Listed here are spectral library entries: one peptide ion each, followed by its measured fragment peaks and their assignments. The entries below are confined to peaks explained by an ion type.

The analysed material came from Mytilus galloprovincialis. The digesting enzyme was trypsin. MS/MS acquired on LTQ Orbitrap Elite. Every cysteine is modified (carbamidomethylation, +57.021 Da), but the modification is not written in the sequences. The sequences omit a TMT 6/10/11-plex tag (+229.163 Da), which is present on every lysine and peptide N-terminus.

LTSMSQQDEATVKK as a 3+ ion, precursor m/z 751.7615
101.0707 4 = Imm-Q
230.1703 100 = tag ion
315.2593 16 = a1
343.2538 19 = b1
376.2753 22 = y1
444.3027 10 = b2
531.3331 21 = b3
634.3783 8 = a4
662.3727 20 = b4
731.3936 5 = b5-H2O
733.5332 9 = y2
749.4064 18 = b5
832.5997 5 = y3
849.4661 4 = a6
877.4597 7 = b6
933.6445 9 = y4
1004.6781 8 = y5
1120.5437 10 = b8
1249.5780 9 = b9
P(correct): 0.99

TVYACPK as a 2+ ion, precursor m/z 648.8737
133.0431 6 = Imm-C(cam)
230.1702 100 = tag ion
303.2229 25 = a1
331.2179 56 = b1
376.2760 19 = y1
402.2914 20 = a2
430.2861 41 = b2
473.3286 80 = y2
565.3539 14 = a3
593.3495 43 = b3
633.3595 26 = y3
636.3921 7 = a4
664.3871 36 = b4
704.3952 18 = y4
796.4235 30 = a5
824.4175 18 = b5
867.4610 18 = y5
966.5281 6 = y6
1296.7394 13 = parent
P(correct): 0.99